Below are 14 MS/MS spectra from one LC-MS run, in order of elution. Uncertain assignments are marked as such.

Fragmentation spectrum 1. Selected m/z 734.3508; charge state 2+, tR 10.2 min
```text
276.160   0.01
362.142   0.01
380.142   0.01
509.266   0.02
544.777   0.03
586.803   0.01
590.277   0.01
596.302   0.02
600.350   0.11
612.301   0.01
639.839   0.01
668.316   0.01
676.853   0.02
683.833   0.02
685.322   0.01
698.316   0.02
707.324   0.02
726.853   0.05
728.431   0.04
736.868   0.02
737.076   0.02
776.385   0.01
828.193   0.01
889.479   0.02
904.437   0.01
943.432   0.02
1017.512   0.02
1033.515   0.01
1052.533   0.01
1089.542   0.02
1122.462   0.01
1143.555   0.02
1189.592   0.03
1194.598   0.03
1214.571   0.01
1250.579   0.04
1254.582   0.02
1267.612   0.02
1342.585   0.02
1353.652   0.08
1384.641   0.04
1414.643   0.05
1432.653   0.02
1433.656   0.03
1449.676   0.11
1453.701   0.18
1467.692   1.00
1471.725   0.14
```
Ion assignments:
600.35  y5
728.43  y6 +K
1017.51  y8 +EC[Carbamidomethyl]
509.27  y8(2+)
544.78  y9(2+) +A
1189.59  y10 +T
380.14  b3 +DYT
668.32  y11-17(2+)
1467.69  parent
Putative peptide: DYTAEC[Carbamidomethyl]KPQVTR (70%) / something unlisted (30%)

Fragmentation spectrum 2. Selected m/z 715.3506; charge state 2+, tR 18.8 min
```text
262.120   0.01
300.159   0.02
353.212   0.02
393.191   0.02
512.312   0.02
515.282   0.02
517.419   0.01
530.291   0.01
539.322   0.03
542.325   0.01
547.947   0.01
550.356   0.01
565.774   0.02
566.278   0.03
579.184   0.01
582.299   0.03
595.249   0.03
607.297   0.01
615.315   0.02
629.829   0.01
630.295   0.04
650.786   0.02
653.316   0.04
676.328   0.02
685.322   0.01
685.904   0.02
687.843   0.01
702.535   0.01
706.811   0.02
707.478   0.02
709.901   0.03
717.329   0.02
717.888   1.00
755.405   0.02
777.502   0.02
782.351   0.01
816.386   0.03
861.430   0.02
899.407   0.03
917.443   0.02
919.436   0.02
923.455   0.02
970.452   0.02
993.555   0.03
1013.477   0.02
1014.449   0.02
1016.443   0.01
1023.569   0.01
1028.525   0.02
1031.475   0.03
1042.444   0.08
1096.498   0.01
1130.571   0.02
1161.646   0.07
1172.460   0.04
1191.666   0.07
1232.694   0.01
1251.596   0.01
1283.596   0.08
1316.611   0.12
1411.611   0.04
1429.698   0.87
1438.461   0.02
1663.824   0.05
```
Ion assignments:
653.32  y6
816.39  y7 +Y
917.44  y8 +T
1031.48  y9 +N
565.77  y10(2+) +V
630.30  y11(2+) +E
1316.61  y12 +G
300.16  b3 +LGE
1042.44  b10
1283.60  b12 +LQ
899.41  y8-18
1013.48  y9-18
1014.45  y9-17
1429.70  parent
Putative peptide: LGEVNTYAGDLQK plus a sodium ion in place of a proton (+21.982 Da), site not determined (90%)

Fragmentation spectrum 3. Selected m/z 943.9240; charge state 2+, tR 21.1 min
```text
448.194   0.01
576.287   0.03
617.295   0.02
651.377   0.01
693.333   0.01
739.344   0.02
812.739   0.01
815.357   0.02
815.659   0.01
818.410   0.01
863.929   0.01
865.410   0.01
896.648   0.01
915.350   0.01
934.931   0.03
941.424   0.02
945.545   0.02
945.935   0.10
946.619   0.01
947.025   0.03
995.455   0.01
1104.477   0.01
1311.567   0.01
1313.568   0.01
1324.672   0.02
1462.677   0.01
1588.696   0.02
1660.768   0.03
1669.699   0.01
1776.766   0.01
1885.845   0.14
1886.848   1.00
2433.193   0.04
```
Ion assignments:
576.29  y5
739.34  y6 +Y
1311.57  b10
1669.70  b13 +PTC[Carbamidomethyl]
934.93  parent-18(2+)
1886.85  parent
Putative peptide: [Carbamidomethyl]-TTC[Carbamidomethyl]WDGKLEYPTC[Carbamidomethyl]AK (25%) / TTC[Carbamidomethyl]WDGK[Carbamidomethyl]LEYPTC[Carbamidomethyl]AK (5%) / something unlisted (70%)
The fragments leave the site open.

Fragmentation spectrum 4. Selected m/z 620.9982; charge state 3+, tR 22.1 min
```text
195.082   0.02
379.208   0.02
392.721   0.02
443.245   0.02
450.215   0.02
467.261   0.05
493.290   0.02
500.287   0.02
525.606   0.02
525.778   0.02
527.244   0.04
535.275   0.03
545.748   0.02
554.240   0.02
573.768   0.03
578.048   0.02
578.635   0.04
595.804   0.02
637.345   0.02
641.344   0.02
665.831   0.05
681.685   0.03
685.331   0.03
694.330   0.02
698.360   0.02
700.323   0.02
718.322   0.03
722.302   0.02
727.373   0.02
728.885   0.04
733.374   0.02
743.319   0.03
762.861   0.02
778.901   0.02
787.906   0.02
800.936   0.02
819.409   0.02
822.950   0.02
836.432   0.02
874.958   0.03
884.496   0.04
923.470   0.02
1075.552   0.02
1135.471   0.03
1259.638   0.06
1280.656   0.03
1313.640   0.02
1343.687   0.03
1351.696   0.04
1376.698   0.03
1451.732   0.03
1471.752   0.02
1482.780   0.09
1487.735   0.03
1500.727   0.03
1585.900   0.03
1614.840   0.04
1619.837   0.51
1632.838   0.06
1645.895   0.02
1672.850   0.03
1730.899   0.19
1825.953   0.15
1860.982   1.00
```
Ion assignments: no ion series assigned
Putative peptide: no reliable match

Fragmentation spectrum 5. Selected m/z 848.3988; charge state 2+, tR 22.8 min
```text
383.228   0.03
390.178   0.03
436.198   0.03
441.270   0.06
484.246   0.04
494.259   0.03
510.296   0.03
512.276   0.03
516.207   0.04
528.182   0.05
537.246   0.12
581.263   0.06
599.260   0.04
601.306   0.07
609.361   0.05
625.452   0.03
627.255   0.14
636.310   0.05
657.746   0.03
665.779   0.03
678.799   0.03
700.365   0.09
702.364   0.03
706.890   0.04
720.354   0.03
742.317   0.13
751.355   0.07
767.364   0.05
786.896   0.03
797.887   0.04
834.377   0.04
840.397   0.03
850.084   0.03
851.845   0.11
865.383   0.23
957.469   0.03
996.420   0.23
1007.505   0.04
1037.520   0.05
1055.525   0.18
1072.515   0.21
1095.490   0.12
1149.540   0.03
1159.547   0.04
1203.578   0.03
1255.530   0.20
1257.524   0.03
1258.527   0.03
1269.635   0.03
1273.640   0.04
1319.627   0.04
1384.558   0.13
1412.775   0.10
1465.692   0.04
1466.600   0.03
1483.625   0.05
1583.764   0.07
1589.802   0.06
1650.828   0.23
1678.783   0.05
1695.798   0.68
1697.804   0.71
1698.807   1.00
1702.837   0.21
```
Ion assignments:
436.20  y3 +C[Carbamidomethyl]TR
537.25  y4 +T
636.31  y5 +V
751.36  y6 +N[Deamidated]
865.38  y7 +N
996.42  y8 +M
1095.49  y9 +V
1255.53  y10 +C[Carbamidomethyl]
1384.56  y11 +E
1483.63  y12 +V
742.32  y12(2+)
441.27  b4
601.31  b5 +C[Carbamidomethyl]
700.37  b6 +V
1159.55  b10
1466.60  y12-17
Putative peptide: LVVEC[Carbamidomethyl]VMNN[Deamidated]VTC[Carbamidomethyl]TR (55%) / LVVEC[Carbamidomethyl]VMN[Deamidated]NVTC[Carbamidomethyl]TR (45%)
The fragments leave the site open.

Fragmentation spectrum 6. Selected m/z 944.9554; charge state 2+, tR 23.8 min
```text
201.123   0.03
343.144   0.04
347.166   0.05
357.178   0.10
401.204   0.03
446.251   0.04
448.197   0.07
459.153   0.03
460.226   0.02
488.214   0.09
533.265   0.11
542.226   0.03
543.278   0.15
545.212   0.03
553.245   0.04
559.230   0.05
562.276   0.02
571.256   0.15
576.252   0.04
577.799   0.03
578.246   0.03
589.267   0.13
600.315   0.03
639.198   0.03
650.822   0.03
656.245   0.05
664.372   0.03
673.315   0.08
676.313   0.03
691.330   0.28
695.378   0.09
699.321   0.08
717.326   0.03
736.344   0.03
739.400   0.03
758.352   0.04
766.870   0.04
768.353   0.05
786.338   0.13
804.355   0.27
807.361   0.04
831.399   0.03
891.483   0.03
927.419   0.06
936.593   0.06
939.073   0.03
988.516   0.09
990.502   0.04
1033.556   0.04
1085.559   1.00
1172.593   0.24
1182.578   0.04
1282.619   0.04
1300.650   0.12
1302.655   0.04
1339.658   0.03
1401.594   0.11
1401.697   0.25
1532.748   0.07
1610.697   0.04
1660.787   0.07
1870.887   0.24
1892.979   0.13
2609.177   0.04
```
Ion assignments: no ion series assigned
Putative peptide: not identified

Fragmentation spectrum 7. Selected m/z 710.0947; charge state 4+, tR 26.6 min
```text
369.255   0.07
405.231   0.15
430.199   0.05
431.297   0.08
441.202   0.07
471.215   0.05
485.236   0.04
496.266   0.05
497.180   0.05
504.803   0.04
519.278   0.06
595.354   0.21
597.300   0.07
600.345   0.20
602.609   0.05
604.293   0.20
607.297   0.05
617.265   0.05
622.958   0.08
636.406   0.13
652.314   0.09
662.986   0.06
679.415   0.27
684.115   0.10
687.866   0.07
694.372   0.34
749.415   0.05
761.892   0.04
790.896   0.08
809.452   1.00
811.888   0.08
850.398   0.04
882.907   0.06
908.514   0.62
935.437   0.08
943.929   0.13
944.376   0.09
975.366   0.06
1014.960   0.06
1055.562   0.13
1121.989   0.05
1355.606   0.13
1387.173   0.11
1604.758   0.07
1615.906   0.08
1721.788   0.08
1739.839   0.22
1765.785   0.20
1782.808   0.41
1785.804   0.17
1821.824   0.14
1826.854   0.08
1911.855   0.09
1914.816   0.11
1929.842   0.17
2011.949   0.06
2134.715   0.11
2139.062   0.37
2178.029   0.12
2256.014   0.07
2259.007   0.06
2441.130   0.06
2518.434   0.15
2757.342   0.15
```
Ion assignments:
431.30  y3 +LK[Carbamyl]K
679.42  y5 +TF
652.31  y10(2+)
811.89  y13(2+) +TAF
1782.81  y14 +C[Carbamidomethyl]
1929.84  y15 +M[Oxidation]
1014.96  y16(2+) +V
1121.99  y18(2+) +VD
369.26  b3 +LVR
595.35  b5 +PE
809.45  b7 +VD
405.23  b7(2+)
908.51  b8 +V
1055.56  b9 +M[Oxidation]
1604.76  y13-18
1765.79  y14-17
882.91  y14-18(2+)
1911.86  y15-18
519.28  b9-18(2+)
Putative peptide: LVRPEVDVM[Oxidation]C[Carbamidomethyl]TAFHDNEETFLK[Carbamyl]K (35%) / something unlisted (65%)

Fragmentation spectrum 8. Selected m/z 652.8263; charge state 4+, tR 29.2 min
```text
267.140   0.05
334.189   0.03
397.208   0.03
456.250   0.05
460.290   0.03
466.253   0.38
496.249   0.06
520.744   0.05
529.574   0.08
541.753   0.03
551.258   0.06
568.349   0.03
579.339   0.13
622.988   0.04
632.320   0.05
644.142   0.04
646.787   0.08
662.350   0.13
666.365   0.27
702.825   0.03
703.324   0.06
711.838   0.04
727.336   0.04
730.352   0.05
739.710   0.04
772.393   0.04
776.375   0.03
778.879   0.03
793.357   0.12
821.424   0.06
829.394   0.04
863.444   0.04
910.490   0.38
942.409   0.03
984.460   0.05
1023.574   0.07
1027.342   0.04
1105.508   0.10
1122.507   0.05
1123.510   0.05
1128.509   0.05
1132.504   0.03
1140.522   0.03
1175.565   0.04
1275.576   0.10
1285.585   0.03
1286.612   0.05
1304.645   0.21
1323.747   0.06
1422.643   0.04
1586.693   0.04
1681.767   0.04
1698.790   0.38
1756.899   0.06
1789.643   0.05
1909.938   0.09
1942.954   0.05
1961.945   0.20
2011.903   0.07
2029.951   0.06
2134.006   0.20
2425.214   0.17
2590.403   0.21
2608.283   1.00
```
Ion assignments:
466.25  y3 +PH[Carbamidomethyl]R
579.34  y4 +L
666.37  y5 +S
910.49  y7 +PF
1023.57  y8 +L
662.35  y10(2+) +HY
1122.51  b9
1285.59  b10 +Y
1422.64  b11 +H
793.36  b12(2+) +Y
1698.79  b13 +L
2029.95  b16 +PFS
1909.94  y15-18
1105.51  b9-17
702.83  b11-18(2+)
1681.77  b13-17
1304.65  parent(2+)
2608.28  parent
1123.51  b9+i
Putative peptide: FFTREPQDTYHYLPFSLPH[Carbamidomethyl]R (40%) / something unlisted (60%)

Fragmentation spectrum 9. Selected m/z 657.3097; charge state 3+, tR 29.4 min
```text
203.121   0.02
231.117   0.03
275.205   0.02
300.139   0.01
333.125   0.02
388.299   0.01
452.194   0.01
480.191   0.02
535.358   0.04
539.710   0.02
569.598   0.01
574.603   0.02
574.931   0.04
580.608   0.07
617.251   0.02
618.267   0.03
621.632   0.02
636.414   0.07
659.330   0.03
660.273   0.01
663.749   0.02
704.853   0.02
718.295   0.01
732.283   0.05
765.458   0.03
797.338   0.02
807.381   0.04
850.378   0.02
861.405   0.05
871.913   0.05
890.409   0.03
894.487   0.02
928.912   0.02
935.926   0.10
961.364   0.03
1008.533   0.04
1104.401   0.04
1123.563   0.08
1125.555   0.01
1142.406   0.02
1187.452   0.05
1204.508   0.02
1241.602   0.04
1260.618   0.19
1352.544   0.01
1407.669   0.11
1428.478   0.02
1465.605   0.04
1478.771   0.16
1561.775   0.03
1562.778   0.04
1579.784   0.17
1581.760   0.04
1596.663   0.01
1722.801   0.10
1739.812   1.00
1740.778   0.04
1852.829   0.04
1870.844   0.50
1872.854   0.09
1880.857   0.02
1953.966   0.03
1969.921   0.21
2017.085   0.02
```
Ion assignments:
275.21  y2 +KK
388.30  y3 +L
535.36  y4 +F
636.41  y5 +T
765.46  y6 +E
894.49  y7 +E
1008.53  y8 +N
1123.56  y9 +D
1260.62  y10 +H
1407.67  y11 +F
1579.78  y13 +TA
1739.81  y14 +C[Carbamidomethyl]
580.61  y14(3+)
1870.84  y15 +M
935.93  y15(2+)
231.12  b2 +VM
718.30  b12(2+)
1561.78  y13-18
1562.78  y13-17
1722.80  y14-17
861.41  y14-18(2+)
1852.83  y15-18
1187.45  b10-18
203.12  a2
1969.92  parent
333.13  internal C[Carbamidomethyl]TA
480.19  internal C[Carbamidomethyl]TAF
Putative peptide: VMC[Carbamidomethyl]TAFHDNEETFLKK (99%)
Elemental formula: C86H132N22O27S2; Mass error: -0.1 ppm

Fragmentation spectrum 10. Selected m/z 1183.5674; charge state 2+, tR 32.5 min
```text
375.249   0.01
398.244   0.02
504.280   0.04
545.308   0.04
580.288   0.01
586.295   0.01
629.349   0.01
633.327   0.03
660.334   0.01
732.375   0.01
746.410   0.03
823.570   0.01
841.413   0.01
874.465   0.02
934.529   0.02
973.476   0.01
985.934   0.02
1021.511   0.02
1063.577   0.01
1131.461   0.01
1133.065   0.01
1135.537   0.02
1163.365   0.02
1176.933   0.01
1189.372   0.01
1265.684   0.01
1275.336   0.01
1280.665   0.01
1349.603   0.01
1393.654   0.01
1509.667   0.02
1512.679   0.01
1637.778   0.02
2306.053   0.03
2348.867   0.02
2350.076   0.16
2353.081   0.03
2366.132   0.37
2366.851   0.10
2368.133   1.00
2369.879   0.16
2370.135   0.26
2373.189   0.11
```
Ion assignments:
504.28  y4
633.33  y5 +E
746.41  y6 +L
874.47  y7 +Q
1021.51  y8 +F
1393.65  y12
398.24  b5
545.31  b6 +F
660.33  b7 +N[Deamidated]
973.48  b10 +AQN
841.41  b9-18
2366.13  parent
Putative peptide: AALAAFN[Deamidated]AQNNGSNFQLEEISR (85%) / something unlisted (15%)
Elemental formula: C101H156N30O36; Mass error: -4.1 ppm

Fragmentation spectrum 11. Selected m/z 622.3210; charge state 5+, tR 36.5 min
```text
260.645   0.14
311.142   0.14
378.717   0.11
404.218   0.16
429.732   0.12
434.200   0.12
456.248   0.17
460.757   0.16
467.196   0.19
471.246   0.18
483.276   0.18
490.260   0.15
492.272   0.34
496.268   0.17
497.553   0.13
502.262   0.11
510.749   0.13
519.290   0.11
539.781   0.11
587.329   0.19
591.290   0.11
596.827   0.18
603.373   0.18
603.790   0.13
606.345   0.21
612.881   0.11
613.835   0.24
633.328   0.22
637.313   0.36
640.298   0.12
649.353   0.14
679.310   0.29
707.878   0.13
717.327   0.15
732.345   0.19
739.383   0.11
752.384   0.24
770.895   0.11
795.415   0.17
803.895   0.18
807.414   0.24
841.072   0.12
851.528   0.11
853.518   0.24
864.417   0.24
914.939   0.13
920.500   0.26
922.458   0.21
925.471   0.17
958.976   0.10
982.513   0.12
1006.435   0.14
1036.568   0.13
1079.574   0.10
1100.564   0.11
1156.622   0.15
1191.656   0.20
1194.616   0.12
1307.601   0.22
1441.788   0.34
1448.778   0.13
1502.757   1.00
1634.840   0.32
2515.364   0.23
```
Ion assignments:
492.27  y4
807.41  y7 +SDL
404.22  y7(2+)
920.50  y8 +L
460.76  y8(2+)
496.27  y9(2+) +A
539.78  y10(2+) +S
1191.66  y11 +L
519.29  b11(2+)
752.38  b15(2+)
958.98  b19(2+)
1194.62  b24(2+)
587.33  y11-18(2+)
1156.62  b12-18
914.94  b18-17(2+)
467.20  internal HVDD
Putative peptide: KVADALTN[Ammonia-loss]AVAHVDDMPNALSALSDLHAHK (30%) / something unlisted (70%)

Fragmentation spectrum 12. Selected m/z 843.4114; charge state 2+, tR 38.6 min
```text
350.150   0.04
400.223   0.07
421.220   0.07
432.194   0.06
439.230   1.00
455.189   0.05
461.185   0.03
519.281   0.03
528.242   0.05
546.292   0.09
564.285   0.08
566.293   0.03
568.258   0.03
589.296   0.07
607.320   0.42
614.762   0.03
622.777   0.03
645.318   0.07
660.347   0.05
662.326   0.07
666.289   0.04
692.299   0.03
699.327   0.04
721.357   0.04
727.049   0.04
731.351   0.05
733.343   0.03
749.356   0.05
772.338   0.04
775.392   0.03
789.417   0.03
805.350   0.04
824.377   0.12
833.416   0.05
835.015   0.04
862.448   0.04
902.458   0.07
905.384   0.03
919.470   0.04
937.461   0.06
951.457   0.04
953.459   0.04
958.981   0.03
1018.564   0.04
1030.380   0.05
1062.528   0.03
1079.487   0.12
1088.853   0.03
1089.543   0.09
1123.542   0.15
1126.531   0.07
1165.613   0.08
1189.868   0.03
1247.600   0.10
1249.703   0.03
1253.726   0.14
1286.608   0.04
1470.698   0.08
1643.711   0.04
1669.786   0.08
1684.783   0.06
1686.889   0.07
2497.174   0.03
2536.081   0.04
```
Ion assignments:
439.23  y4
607.32  y6 +PA
824.38  y8 +GC[Carbamidomethyl]
937.46  y9 +L
1123.54  y10 +W
1286.61  y11 +Y
400.22  b4
749.36  b6 +YW
862.45  b7 +L
919.47  b8 +G
1079.49  b9 +C[Carbamidomethyl]
1247.60  b11 +PA
421.22  y4-18
699.33  y12-17(2+)
731.35  b6-18
902.46  b8-17
350.15  internal YW
Putative peptide: SIAQYWLGC[Carbamidomethyl]PAP[Oxidation]GHL (70%) / something unlisted (30%)

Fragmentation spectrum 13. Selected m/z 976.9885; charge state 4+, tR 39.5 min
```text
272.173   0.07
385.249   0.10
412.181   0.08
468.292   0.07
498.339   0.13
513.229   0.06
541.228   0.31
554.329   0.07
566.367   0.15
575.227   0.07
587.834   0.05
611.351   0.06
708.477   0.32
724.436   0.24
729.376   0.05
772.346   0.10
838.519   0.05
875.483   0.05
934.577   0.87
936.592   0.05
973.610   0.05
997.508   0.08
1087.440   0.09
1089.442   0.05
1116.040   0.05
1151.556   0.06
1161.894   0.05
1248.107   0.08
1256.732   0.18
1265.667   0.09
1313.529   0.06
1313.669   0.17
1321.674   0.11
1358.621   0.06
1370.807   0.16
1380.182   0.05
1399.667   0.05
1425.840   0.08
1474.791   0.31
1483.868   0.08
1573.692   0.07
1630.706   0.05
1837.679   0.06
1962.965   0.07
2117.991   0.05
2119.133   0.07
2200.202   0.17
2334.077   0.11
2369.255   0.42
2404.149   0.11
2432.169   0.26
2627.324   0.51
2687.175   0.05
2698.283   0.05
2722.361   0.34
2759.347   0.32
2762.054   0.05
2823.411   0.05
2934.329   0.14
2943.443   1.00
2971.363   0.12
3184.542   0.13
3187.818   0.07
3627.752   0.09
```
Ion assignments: no ion series assigned
Putative peptide: unassigned

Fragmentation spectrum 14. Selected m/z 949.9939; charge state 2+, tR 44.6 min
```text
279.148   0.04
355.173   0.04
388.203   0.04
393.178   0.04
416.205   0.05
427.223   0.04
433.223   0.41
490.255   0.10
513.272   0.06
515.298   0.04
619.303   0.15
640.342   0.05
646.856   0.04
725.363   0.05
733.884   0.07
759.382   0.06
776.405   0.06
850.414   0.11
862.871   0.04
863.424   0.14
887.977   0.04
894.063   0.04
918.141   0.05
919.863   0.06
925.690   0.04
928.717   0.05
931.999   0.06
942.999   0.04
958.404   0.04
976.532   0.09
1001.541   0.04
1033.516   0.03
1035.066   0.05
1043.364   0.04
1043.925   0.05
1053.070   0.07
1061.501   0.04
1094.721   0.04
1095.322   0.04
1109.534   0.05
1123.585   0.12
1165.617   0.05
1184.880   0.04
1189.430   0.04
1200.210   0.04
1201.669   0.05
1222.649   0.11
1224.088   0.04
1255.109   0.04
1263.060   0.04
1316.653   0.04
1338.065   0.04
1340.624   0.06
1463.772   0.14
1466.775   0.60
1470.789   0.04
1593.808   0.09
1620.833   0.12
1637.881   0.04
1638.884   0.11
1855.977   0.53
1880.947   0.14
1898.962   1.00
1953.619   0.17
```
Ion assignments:
490.26  y4
619.30  y5 +E
863.42  y7 +MI
976.53  y8 +L
1123.59  y9 +F
1222.65  y10 +V
1466.78  y12 +PF
733.88  y12(2+)
1637.88  y13 +K[Carbamyl]
433.22  b3 +FNK[Carbamyl]
776.41  b6 +PFV
725.36  y12-17(2+)
1620.83  y13-17
759.38  b6-17
515.30  internal K[Carbamyl]PFV
Putative peptide: FNK[Carbamyl]PFVFLMIEQNTK (80%) / [Carbamyl]-FNKPFVFLMIEQNTK (10%)
The fragments leave the site open.

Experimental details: Sample: Homo sapiens. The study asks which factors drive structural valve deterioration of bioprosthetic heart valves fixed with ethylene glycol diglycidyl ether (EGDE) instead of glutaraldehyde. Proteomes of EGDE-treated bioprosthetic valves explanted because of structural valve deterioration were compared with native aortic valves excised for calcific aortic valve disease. Cleaved with trypsin. The instrument used was maXis.